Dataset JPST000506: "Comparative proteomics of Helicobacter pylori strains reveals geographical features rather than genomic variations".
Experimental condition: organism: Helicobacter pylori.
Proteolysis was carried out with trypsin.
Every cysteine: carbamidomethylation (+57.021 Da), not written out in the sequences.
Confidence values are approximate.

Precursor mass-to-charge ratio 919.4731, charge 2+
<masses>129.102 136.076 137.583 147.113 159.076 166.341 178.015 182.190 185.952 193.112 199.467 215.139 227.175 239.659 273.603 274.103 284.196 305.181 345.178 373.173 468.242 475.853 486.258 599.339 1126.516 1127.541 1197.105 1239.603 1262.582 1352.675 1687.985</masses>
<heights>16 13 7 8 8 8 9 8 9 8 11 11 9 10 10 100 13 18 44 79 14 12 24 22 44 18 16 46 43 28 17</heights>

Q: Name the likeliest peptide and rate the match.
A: {"SADVILINTCGFIESAK": "99%"}

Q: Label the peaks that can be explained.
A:
129.102 → y1-H2O
147.113 → y1
159.076 → b2
227.175 → internal IL
274.103 → b3
305.181 → y3
345.178 → a4
373.173 → b4
468.242 → b5-H2O
486.258 → b5
599.339 → b6
1126.516 → y10
1127.541 → b11-NH3
1239.603 → y11
1352.675 → y12

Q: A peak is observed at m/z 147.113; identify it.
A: The peak at m/z 147.113 comes from y1, that is, the last residue (K), charge 1+.